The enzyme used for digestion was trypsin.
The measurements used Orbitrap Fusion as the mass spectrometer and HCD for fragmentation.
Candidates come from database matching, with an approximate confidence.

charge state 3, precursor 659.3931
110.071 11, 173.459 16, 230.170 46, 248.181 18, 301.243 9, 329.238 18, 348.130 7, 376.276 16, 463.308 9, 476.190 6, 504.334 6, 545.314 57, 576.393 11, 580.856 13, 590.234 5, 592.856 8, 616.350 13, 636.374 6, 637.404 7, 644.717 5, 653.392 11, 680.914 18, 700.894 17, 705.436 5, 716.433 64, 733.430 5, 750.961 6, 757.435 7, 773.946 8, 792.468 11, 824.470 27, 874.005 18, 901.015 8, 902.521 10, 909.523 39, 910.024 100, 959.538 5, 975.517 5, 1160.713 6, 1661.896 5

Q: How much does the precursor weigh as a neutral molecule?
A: 1975.157 Da = 3 × (m/z − 1.00728).

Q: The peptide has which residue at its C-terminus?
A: Lysine (K)

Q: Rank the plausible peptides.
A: (tmt)-VTDAPNK(tmt)SEISK(tmt)
How sure: very high
Competing matches: n/a

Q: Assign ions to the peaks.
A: cleaved tag (230.17), a_1 (301.24), b_1 (329.24), y_1 (376.28), y_2 (463.31), b_3 (545.31), y_3 (576.39), b_7^2+ (592.86), b_4 (616.35), b_8^2+ (636.37), precursor-18^3+ (653.39), y_8^2+ (680.91), b_9^2+ (700.89), y_4 (705.44), y_9^2+ (716.43), b_10^2+ (757.44), y_10^2+ (773.95), y_5 (792.47), y_11^2+ (824.47)

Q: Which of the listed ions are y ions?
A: y1, y2, y3, y4, y5, y8, y9, y10 and y11.

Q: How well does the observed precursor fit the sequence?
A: The calculated value is m/z 659.3926, and the resulting error is +0.8 ppm.

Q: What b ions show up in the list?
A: b1, b3, b4, b7, b8, b9 and b10.

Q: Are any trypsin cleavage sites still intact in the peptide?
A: Total missed: 1 (after K7).